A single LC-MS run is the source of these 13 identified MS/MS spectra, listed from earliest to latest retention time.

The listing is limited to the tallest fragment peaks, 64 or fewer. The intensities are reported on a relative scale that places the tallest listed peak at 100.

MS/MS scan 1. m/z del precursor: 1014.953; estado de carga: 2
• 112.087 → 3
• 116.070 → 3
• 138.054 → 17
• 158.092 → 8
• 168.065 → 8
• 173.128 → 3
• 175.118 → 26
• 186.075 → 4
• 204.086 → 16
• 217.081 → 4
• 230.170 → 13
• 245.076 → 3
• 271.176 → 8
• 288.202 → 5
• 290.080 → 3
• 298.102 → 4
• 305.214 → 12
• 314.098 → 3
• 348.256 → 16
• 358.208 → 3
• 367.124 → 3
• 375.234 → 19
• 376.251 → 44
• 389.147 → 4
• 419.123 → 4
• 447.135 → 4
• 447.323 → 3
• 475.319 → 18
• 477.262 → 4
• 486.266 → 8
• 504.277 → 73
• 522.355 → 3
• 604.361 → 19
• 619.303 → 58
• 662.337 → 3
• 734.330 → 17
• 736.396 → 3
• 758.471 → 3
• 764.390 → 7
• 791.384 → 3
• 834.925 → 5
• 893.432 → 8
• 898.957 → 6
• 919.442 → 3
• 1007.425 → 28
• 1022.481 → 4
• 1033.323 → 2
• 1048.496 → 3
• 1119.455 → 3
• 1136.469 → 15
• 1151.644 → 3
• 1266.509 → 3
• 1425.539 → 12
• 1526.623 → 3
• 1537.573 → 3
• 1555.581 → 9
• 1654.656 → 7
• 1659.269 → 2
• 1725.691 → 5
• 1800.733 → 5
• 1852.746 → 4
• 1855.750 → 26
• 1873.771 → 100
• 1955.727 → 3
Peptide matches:
  [TMTpro]-AVEC[Carbamidomethyl]EEGSEDDESLR: 99%
Formula: C74[13C]7H130N20[15N]2O36S | Source protein: Cleavage and polyadenylation specificity factor subunit 3 (Cpsf3, Q9QXK7) | Order taken from the database: G7-E9
Peak identities: {"112.087": "imm. R-NH3", "158.092": "y1-NH3", "175.118": "y1", "217.081": "int. SE", "245.076": "int. ED", "271.176": "y2-NH3", "288.202": "y2", "290.080": "int. EC[Carbamidomethyl]", "305.214": "tag ion", "348.256": "a1", "358.208": "y3-NH3", "375.234": "y3", "376.251": "b1", "389.147": "int. VEC[Carbamidomethyl]", "419.123": "int. EC[Carbamidomethyl]E", "447.135": "int. SEDD", "447.323": "a2", "475.319": "b2", "486.266": "y4-H2O", "504.277": "y4", "604.361": "b3", "619.303": "y5", "734.330": "y6", "736.396": "a4", "764.390": "b4", "893.432": "b5", "1007.425": "y9", "1022.481": "b6", "1136.469": "y10", "1425.539": "y12", "1654.656": "b12"}

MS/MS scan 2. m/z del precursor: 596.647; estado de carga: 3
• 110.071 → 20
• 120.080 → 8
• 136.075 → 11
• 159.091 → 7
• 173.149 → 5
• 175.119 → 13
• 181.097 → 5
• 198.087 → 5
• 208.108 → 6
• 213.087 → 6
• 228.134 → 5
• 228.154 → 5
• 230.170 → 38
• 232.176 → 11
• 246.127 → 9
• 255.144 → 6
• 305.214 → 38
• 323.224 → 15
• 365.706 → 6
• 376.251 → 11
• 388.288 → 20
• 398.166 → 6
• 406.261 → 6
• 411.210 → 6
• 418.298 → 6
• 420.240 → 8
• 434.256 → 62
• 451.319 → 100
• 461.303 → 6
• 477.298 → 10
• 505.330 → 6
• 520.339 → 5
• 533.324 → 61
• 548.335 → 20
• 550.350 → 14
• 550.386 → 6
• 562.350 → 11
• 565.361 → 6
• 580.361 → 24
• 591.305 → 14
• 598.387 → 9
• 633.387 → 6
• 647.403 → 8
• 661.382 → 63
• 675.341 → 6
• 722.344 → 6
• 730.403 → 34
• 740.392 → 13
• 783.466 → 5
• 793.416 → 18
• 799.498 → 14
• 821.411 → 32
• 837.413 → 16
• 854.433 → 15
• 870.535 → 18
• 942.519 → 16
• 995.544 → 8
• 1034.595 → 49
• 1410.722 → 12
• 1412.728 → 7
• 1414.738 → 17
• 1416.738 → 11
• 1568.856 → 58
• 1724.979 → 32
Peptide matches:
  [TMTpro]-EVQC[Carbamidomethyl]INC[Carbamidomethyl]EK[TMTpro]: 99%
Formula: C62[13C]14H128N16[15N]4O24S2 | Source protein: RING finger and CHY zinc finger domain-containing protein 1 (Rchy1, Q9CR50) | Order taken from the database: none
Peak identities: {"305.214": "tag ion", "406.261": "a1", "434.256": "b1", "451.319": "y1", "505.330": "a2", "533.324": "b2", "562.350": "y2-H2O", "580.361": "y2", "633.387": "a3", "661.382": "b3", "740.392": "y3", "793.416": "a4", "821.411": "b4", "837.413": "y4-NH3", "854.433": "y4"}

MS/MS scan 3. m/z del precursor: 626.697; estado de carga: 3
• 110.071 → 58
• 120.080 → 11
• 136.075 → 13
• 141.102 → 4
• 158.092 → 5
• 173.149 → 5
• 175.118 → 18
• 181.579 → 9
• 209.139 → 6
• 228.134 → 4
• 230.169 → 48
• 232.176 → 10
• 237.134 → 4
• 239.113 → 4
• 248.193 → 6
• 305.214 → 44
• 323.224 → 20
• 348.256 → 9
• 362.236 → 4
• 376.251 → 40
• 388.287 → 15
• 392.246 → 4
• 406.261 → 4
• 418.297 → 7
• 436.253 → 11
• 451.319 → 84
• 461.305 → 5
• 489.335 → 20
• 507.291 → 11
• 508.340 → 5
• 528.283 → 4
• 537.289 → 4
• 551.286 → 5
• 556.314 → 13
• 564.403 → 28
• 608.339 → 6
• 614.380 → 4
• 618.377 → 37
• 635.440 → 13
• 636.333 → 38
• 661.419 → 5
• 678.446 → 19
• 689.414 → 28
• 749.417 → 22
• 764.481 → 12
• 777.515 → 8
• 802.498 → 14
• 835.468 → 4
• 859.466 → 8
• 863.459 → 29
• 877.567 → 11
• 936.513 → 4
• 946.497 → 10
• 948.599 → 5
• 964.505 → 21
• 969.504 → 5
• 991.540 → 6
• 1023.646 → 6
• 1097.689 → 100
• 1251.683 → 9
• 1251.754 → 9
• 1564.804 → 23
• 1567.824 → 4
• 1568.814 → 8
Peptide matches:
  [TMTpro]-MAELNTHVNIK[TMTpro]: 99%
Formula: C70[13C]14H142N18[15N]4O23S | Source protein: SPATS2-like protein (Spats2l, Q91WJ7) | Order taken from the database: none
Peak identities: {"110.071": "imm. H", "305.214": "tag ion", "436.253": "b1", "451.319": "y1", "507.291": "b2", "551.286": "b7²⁺", "564.403": "y2", "608.339": "a3", "636.333": "b3", "661.419": "y3-NH3", "678.446": "y3", "749.417": "b4", "777.515": "y4", "835.468": "a5", "863.459": "b5", "936.513": "a6", "946.497": "b6-H2O", "964.505": "b6"}

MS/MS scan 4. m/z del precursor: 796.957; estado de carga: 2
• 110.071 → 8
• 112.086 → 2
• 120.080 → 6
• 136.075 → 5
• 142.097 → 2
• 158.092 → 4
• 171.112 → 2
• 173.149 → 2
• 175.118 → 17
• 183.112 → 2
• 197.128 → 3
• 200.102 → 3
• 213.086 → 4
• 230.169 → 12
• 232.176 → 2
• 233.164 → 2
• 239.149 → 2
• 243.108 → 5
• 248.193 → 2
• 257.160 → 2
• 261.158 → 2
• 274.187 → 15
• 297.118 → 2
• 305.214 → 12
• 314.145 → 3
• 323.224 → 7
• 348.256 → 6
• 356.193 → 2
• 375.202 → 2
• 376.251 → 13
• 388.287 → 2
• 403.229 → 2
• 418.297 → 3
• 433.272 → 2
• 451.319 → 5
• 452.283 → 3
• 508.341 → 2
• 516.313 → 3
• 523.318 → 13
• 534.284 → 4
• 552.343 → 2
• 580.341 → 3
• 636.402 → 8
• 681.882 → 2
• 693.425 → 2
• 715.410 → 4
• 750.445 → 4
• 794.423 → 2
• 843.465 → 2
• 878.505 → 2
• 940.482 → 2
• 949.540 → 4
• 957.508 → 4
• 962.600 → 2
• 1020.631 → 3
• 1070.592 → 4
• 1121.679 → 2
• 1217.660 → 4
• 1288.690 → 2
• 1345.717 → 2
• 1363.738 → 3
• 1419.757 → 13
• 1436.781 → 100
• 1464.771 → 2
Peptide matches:
  [TMTpro]-AFLNQAQIEVR: 99%
Formula: C65[13C]7H118N18[15N]2O20 | Source protein: Dual specificity tyrosine-phosphorylation-regulated kinase 1A (Dyrk1a, Q61214) | Order taken from the database: none
Peak identities: {"112.086": "imm. R-NH3", "120.080": "imm. F", "158.092": "y1-NH3", "175.118": "y1", "257.160": "y2-NH3", "274.187": "y2", "305.214": "tag ion", "314.145": "int. NQA", "348.256": "a1", "356.193": "int. LNQ", "375.202": "int. FLN", "376.251": "b1", "403.229": "y3", "516.313": "y4", "523.318": "b2", "636.402": "b3", "715.410": "y6", "750.445": "b4", "843.465": "y7", "878.505": "b5", "940.482": "y8-NH3", "949.540": "b6", "957.508": "y8", "1070.592": "y9", "1217.660": "y10"}

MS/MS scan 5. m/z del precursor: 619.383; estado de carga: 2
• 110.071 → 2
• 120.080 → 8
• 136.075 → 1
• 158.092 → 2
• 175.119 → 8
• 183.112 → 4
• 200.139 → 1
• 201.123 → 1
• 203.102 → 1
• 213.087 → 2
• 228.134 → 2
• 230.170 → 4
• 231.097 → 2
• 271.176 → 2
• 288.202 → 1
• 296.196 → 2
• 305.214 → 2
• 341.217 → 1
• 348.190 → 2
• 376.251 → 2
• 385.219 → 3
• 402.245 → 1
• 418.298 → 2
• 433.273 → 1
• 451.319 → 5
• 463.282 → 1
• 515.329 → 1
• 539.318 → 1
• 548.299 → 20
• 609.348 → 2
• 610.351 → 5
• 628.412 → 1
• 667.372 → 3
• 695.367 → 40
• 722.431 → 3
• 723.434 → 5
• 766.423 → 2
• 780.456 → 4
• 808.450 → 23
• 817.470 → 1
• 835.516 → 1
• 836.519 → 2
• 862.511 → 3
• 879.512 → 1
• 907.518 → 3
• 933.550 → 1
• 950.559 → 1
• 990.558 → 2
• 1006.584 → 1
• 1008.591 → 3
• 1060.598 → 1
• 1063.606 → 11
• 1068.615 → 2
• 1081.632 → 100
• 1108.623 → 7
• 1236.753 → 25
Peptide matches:
  [TMTpro]-ASFLLNLR: 90%
Formula: C51[13C]7H97N13[15N]2O14 | Source protein: Unconventional myosin-Ic (Myo1c, Q9WTI7) | Order taken from the database: none
Peak identities: {"120.080": "imm. F", "158.092": "y1-NH3", "175.119": "y1", "271.176": "y2-NH3", "288.202": "y2", "305.214": "tag ion", "376.251": "b1", "385.219": "y3-NH3", "402.245": "y3", "463.282": "b2", "515.329": "y4", "610.351": "b3", "628.412": "y5", "723.434": "b4", "836.519": "b5", "862.511": "y7", "950.559": "b6"}

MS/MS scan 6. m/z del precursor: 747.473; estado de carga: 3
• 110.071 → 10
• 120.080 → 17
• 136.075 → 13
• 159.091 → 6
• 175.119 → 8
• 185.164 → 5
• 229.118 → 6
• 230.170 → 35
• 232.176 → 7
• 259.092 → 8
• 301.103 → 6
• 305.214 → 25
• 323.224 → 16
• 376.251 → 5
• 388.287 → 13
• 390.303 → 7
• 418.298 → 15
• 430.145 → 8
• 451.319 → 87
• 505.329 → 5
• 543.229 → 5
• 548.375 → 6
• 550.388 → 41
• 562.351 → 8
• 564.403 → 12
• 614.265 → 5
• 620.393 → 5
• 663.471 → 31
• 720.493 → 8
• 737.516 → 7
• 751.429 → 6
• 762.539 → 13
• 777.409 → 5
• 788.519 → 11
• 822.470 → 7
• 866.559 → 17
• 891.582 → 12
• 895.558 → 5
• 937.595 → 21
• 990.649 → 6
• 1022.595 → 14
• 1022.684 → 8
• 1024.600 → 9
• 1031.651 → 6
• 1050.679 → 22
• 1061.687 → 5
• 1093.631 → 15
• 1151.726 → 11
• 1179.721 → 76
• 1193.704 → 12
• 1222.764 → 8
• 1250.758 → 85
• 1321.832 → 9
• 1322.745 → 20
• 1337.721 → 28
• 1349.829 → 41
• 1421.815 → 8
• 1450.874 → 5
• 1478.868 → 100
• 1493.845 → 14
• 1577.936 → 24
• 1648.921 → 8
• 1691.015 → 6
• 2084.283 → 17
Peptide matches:
  [TMTpro]-K[TMTpro]EALEAVEVLVK[TMTpro]: 99%
Formula: C84[13C]21H181N17[15N]6O28 | Source protein: Cytoskeleton-associated protein 5 (Ckap5, A2AGT5) | Order taken from the database: none
Peak identities: {"229.118": "int. VE", "305.214": "tag ion", "451.319": "y1", "550.388": "y2", "663.471": "y3", "737.516": "b1", "762.539": "y4", "866.559": "b2", "891.582": "y5", "937.595": "b3", "990.649": "y6", "1022.684": "a4", "1050.679": "b4", "1061.687": "y7", "1151.726": "a5", "1179.721": "b5", "1222.764": "a6", "1250.758": "b6", "1321.832": "a7", "1349.829": "b7", "1450.874": "a8", "1478.868": "b8", "1577.936": "b9", "1691.015": "b10"}

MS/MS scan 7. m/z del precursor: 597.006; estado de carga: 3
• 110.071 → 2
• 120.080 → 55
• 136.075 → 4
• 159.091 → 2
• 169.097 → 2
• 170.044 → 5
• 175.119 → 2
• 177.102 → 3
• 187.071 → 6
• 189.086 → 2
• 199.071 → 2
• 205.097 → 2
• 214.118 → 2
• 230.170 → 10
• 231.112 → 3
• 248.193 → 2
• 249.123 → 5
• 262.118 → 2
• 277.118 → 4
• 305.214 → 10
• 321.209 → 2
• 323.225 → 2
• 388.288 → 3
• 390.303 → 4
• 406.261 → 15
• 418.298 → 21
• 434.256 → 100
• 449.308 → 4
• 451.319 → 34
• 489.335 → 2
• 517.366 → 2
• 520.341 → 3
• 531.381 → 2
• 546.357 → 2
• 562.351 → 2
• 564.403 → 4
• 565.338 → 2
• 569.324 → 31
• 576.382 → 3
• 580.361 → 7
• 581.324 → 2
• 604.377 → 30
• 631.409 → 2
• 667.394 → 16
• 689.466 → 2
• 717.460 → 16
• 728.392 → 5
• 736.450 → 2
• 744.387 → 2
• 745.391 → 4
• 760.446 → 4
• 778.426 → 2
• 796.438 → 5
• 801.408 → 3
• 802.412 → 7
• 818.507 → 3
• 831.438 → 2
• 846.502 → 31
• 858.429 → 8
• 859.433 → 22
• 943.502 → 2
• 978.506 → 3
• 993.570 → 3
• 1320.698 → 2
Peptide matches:
  [TMTpro]-LWIEFESEK[TMTpro]: 99%
Formula: C72[13C]14H131N13[15N]4O23 | Source protein: E3 ubiquitin-protein ligase NEDD4-like (Nedd4l, Q8CFI0) | Order taken from the database: none
Peak identities: {"120.080": "imm. F", "159.091": "imm. W", "249.123": "int. EF-CO", "277.118": "int. EF", "305.214": "tag ion", "390.303": "a1", "418.298": "b1", "451.319": "y1", "562.351": "y2-H2O", "576.382": "a2", "580.361": "y2", "604.377": "b2", "667.394": "y3", "689.466": "a3", "717.460": "b3", "778.426": "y4-H2O", "796.438": "y4", "818.507": "a4", "846.502": "b4", "943.502": "y5", "993.570": "b5"}

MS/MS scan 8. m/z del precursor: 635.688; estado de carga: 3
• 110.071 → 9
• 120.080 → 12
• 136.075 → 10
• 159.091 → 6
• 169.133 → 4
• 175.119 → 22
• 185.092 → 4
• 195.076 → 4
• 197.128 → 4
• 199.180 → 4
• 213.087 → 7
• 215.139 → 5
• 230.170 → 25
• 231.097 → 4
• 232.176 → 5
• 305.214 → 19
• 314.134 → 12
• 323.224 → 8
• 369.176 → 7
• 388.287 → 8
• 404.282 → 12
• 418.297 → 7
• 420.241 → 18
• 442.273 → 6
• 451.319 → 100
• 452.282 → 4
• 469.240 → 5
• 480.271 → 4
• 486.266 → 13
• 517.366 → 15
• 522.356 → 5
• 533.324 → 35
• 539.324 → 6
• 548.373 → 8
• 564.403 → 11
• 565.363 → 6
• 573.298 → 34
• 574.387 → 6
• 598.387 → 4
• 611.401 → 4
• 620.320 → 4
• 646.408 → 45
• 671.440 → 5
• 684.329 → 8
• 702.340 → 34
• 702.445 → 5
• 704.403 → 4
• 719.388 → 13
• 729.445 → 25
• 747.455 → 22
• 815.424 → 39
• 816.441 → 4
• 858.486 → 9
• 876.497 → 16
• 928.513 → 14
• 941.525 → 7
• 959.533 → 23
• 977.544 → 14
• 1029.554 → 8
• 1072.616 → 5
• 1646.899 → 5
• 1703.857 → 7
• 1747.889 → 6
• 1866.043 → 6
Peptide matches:
  [TMTpro]-DLLTETLLESPVDR: 99%
Formula: C77[13C]7H142N18[15N]2O29 | Source protein: Condensin-2 complex subunit G2 (Ncapg2, Q6DFV1) | Order taken from the database: P11-D13
Peak identities: {"169.133": "int. PV-CO", "175.119": "y1", "185.092": "int. SP", "197.128": "int. PV", "213.087": "int. TE-H2O", "215.139": "int. LT", "231.097": "int. TE", "305.214": "tag ion", "314.134": "int. ESP", "420.241": "b1", "469.240": "y4-NH3", "486.266": "y4", "533.324": "b2", "573.298": "y5", "646.408": "b3", "684.329": "y6-H2O", "702.340": "y6", "729.445": "b4-H2O", "747.455": "b4", "815.424": "y7", "858.486": "b5-H2O", "876.497": "b5", "928.513": "y8", "959.533": "b6-H2O", "977.544": "b6", "1029.554": "y9", "1072.616": "b7-H2O"}

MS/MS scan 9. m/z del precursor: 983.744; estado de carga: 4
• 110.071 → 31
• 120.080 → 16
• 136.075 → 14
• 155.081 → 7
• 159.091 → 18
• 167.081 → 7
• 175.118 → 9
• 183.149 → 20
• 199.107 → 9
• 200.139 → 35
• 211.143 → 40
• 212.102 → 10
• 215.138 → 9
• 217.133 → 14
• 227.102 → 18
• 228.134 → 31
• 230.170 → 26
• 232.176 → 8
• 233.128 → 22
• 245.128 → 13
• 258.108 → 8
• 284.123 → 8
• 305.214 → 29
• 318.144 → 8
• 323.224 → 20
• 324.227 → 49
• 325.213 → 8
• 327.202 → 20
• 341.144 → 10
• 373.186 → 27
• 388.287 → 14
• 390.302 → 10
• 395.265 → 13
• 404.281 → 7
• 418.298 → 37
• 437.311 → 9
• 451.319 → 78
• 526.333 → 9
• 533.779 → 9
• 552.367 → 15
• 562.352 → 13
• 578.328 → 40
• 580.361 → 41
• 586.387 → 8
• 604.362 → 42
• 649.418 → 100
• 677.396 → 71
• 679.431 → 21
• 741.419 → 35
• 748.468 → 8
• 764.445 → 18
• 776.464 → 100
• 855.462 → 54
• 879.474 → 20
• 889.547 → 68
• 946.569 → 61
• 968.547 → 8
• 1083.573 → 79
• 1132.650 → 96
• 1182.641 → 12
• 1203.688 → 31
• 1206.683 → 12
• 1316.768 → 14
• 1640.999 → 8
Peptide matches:
  [TMTpro]-LC[Carbamidomethyl]VVLGPYGPEWQENPYPFQC[Carbamidomethyl]TIDDPTK[TMTpro]: 90%
Formula: C167[13C]14H269N37[15N]4O52S2 | Source protein: Sorting nexin (Snx18, Q8C788) | Order taken from the database: P7-Y8, G9-I23
Peak identities: {"120.080": "imm. F", "136.075": "imm. Y", "155.081": "int. GP", "159.091": "imm. W", "199.107": "int. PT", "212.102": "int. NP", "215.138": "int. TI", "217.133": "int. PF-CO", "227.102": "int. PE", "245.128": "int. PF", "258.108": "int. QE", "284.123": "int. GPE", "305.214": "tag ion", "318.144": "int. GPY", "325.213": "y3²⁺", "341.144": "int. ENP", "373.186": "int. PFQ", "390.302": "a1", "418.298": "b1", "451.319": "y1", "552.367": "y2", "578.328": "b2", "649.418": "y3", "677.396": "b3", "748.468": "a4", "764.445": "y4", "776.464": "b4", "879.474": "y5", "889.547": "b5", "946.569": "b6", "1206.683": "b8"}

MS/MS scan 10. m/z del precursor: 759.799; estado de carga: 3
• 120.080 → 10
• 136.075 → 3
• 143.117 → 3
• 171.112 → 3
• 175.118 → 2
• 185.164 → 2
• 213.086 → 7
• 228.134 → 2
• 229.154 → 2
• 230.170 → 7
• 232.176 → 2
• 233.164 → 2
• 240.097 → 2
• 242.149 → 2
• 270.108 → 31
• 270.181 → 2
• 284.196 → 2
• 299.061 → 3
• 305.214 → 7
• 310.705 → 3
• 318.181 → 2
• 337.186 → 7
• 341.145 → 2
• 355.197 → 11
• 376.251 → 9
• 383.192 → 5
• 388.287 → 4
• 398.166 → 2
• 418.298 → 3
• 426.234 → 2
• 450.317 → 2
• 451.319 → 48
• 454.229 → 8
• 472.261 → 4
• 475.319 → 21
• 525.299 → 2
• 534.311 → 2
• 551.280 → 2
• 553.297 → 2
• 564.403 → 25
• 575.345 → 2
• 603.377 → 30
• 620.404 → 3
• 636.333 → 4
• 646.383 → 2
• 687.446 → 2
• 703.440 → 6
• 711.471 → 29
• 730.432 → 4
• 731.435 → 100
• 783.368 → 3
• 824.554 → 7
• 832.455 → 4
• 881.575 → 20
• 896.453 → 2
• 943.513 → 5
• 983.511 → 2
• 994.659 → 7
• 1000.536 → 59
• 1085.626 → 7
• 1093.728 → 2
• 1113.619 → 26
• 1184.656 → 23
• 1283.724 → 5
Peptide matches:
  [TMTpro]-AVQQPDGLAVLGIFLK[TMTpro]: 99%
Formula: C94[13C]14H179N21[15N]4O27 | Source protein: Carbonic anhydrase 2 (Ca2, P00920) | Order taken from the database: P5-D6
Peak identities: {"120.080": "imm. F", "143.117": "int. GL-CO", "171.112": "int. GL", "213.086": "int. PD", "228.134": "int. VQ", "242.149": "int. GLA", "270.108": "int. PDG", "270.181": "int. VLG", "284.196": "int. LAV", "305.214": "tag ion", "318.181": "int. GIF", "341.145": "int. QPD", "376.251": "b1", "383.192": "int. PDGL", "398.166": "int. QPDG", "451.319": "y1", "454.229": "int. PDGLA", "475.319": "b2", "553.297": "int. PDGLAV", "564.403": "y2", "603.377": "b3", "703.440": "a4", "711.471": "y3", "731.435": "b4", "824.554": "y4", "881.575": "y5", "943.513": "b6", "983.511": "b7-NH3", "994.659": "y6", "1000.536": "b7", "1085.626": "a8", "1093.728": "y7", "1113.619": "b8", "1184.656": "b9", "1283.724": "b10"}

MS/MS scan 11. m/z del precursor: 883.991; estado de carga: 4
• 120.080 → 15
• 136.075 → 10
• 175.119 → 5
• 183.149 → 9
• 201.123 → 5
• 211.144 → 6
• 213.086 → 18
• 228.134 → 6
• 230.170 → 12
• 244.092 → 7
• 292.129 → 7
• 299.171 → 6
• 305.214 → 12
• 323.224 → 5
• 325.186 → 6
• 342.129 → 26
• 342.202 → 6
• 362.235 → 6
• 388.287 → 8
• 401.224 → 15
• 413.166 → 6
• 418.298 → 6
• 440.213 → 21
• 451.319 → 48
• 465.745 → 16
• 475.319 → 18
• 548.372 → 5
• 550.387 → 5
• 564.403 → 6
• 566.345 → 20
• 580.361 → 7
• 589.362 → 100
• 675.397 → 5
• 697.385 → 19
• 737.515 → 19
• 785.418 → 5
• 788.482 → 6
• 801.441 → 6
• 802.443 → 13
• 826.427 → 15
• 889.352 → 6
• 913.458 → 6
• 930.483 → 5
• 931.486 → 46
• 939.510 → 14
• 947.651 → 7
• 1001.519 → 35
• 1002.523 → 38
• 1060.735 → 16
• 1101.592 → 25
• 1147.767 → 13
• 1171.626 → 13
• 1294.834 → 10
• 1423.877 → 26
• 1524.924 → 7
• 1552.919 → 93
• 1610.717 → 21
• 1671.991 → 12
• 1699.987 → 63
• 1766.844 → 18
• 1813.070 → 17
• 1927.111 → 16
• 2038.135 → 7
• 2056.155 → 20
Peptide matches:
  [TMTpro]-K[TMTpro]PLISFEEFINEPLNDVLEMDK[TMTpro]: 99%
Formula: C143[13C]21H261N29[15N]6O47S | Source protein: Ubiquitin-protein ligase E3A (Ube3a, O08759) | Order taken from the database: P2-L3, P13-V17
Peak identities: {"120.080": "imm. F", "183.149": "int. PL-CO", "201.123": "int. IS", "211.144": "int. PL", "228.134": "int. IN", "244.092": "int. NE", "305.214": "tag ion", "325.186": "int. PLN", "342.202": "int. VLE", "440.213": "int. PLND", "451.319": "y1", "566.345": "y2", "697.385": "y3", "737.515": "b1", "826.427": "y4", "939.510": "y5", "947.651": "b3", "1060.735": "b4", "1147.767": "b5", "1294.834": "b6", "1423.877": "b7", "1524.924": "a8", "1552.919": "b8", "1671.991": "a9", "1699.987": "b9", "1813.070": "b10", "1927.111": "b11", "2038.135": "b12-H2O", "2056.155": "b12"}

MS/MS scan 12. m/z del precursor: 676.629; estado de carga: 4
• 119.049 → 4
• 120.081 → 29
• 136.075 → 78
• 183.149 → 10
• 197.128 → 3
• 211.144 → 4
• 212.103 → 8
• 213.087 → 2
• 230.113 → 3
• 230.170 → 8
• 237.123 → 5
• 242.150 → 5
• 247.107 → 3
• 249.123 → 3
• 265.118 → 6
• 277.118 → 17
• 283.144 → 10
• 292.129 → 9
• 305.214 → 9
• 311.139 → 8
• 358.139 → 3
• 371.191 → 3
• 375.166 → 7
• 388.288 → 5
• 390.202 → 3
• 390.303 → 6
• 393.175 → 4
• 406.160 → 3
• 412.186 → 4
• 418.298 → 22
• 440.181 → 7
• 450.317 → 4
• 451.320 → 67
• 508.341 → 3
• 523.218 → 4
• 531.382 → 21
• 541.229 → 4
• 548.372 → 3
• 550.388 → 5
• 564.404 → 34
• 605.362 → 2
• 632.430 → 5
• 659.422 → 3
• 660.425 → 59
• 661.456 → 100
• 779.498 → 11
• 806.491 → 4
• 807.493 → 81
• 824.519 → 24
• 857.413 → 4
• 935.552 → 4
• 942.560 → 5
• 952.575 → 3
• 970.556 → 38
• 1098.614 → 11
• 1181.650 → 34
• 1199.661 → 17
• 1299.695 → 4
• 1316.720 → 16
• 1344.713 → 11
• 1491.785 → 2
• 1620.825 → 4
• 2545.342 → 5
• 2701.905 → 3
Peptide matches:
  [TMTpro]-LLEFYQTYFEIQYPLK[TMTpro]: 99%
Formula: C120[13C]14H197N21[15N]4O33 | Source protein: Leucyl-cystinyl aminopeptidase (Lnpep, Q8C129) | Order taken from the database: Y8-I11
Peak identities: {"120.081": "imm. F", "136.075": "imm. Y", "183.149": "int. PL-CO", "211.144": "int. PL", "212.103": "int. QT-H2O", "230.113": "int. QT", "237.123": "int. TY-CO", "242.150": "int. IQ", "247.107": "int. TY-H2O", "249.123": "int. EF-CO", "265.118": "int. TY", "277.118": "int. EF", "283.144": "int. FY-CO", "292.129": "int. YQ", "305.214": "tag ion", "311.139": "int. FY", "371.191": "int. EIQ", "375.166": "int. YQT-H2O", "390.202": "int. LEF", "390.303": "a1", "393.175": "int. YQT", "412.186": "int. TYF", "418.298": "b1", "440.181": "int. EFY", "451.320": "y1", "531.382": "b2", "541.229": "int. TYFE", "564.404": "y2", "632.430": "a3", "660.425": "b3", "661.456": "y3", "779.498": "a4", "807.493": "b4", "824.519": "y4", "935.552": "y5-NH3", "942.560": "a5", "952.575": "y5", "970.556": "b5", "1098.614": "b6", "1181.650": "b7-H2O", "1199.661": "b7", "1344.713": "b8-H2O", "1491.785": "b9-H2O", "1620.825": "b10-H2O"}

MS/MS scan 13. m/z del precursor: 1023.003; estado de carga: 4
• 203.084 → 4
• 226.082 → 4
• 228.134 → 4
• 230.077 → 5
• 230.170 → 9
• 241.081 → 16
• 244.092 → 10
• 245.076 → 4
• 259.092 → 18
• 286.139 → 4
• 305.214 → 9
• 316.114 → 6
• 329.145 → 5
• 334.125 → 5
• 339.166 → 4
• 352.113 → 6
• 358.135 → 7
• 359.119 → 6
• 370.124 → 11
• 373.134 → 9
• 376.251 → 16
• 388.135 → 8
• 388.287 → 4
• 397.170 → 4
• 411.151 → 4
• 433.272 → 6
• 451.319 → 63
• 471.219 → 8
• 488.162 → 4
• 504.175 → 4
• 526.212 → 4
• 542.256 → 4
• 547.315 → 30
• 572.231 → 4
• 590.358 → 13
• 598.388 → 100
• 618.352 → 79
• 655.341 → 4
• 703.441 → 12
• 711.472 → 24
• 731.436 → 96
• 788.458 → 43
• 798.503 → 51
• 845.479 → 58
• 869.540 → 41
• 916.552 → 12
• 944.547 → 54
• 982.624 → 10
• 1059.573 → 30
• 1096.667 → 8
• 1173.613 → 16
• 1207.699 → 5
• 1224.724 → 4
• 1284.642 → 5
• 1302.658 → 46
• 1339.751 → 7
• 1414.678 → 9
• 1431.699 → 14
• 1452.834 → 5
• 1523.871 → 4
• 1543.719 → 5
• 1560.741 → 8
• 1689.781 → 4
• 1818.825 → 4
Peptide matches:
  [TMTpro]-AGNALGGVDNEEEEELGDEAMMALDQNLASLFK[TMTpro]: 99%
Formula: C161[13C]14H280N40[15N]4O63S2 | Source protein: Myb-binding protein 1A (Mybbp1a, Q7TPV4) | Order taken from the database: L16-M22
Peak identities: {"203.084": "int. AM", "226.082": "int. NE-H2O", "228.134": "int. NL", "230.077": "int. DN", "241.081": "int. EE-H2O", "244.092": "int. NE", "245.076": "int. DE", "259.092": "int. EE", "286.139": "int. LGD", "305.214": "tag ion", "316.114": "int. DEA", "329.145": "int. VDN", "334.125": "int. AMM", "358.135": "int. DQN", "359.119": "int. DNE", "370.124": "int. EEE-H2O", "373.134": "int. NEE", "376.251": "b1", "388.135": "int. EEE", "433.272": "b2", "451.319": "y1", "471.219": "int. LDQN", "488.162": "int. DNEE", "547.315": "b3", "590.358": "a4", "598.388": "y2", "618.352": "b4", "703.441": "a5", "711.472": "y3", "731.436": "b5", "788.458": "b6", "798.503": "y4", "845.479": "b7", "869.540": "y5", "916.552": "a8", "944.547": "b8", "982.624": "y6", "1059.573": "b9", "1096.667": "y7", "1173.613": "b10", "1207.699": "y8-NH3", "1224.724": "y8", "1284.642": "b11-H2O", "1302.658": "b11", "1339.751": "y9", "1414.678": "b12-NH3", "1431.699": "b12", "1452.834": "y10", "1523.871": "y11", "1543.719": "b13-NH3", "1560.741": "b13", "1689.781": "b14", "1818.825": "b15"}

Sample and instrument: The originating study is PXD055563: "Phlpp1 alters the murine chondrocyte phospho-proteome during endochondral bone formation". The origin of the sample is Mus musculus. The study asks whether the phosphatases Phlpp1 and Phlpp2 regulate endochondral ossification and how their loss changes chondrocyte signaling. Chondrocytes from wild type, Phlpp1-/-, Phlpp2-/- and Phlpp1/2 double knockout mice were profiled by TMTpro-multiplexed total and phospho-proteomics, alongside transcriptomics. The sample: material: chondrocytes; extract: total protein (unenriched); fraction: 10. Digestion: trypsin. The instrument in this experiment was Orbitrap Fusion Lumos.